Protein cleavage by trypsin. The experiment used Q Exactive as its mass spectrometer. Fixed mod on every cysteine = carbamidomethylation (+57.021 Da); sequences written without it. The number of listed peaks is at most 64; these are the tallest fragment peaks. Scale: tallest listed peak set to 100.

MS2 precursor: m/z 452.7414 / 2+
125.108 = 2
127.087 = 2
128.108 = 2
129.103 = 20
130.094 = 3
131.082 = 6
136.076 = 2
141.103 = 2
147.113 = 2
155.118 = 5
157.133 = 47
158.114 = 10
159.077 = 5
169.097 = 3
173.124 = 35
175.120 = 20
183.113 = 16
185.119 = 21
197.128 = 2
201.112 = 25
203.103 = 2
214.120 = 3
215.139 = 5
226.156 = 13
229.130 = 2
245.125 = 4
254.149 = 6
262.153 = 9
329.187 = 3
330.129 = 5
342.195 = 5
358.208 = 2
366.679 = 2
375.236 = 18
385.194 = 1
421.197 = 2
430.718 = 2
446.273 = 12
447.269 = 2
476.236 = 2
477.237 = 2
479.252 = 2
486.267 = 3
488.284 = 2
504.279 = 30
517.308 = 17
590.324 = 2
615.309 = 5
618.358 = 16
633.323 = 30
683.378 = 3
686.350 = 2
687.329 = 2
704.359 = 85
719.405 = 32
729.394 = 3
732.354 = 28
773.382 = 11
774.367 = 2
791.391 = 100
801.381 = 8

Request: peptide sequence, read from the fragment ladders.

The precursor at m/z 452.7414 with charge 2+ has a neutral mass of 903.468 Da.

Beginning at water plus a proton (19.018), read the y ions from the C-terminus:
y1 175.120: +156.102 = R
y2 262.153: +87.033 = S
y3 375.236: +113.083 = L/I
y4 504.279: +129.043 = E
y5 633.323: +129.044 = E
y6 704.359: +71.036 = A
y7 791.391: +87.032 = S
The last y ion falls 113.08 short of MH+, which corresponds to L/I

The match is LSAEELSR (calculated mass 903.466 Da). These steps cannot tell L from I.

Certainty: confident
Marked peaks: int. SA-28 at 131.08, int. SA at 159.08, y1 at 175.12, b2-18 at 183.11, y2-17 at 245.13, b3-18 at 254.15, y2 at 262.15, int. AEE at 330.13, y3-17 at 358.21, y3 at 375.24, y4-18 at 486.27, y4 at 504.28, y5-18 at 615.31, y5 at 633.32, y6-18 at 686.35, y6-17 at 687.33, y6 at 704.36, y7-18 at 773.38, y7-17 at 774.37, y7 at 791.39
Likely co-fragmented peptide: ALTTASIAR (2+, m/z 452.27): y4 at 446.27, y5 at 517.31, y6 at 618.36, y7 at 719.41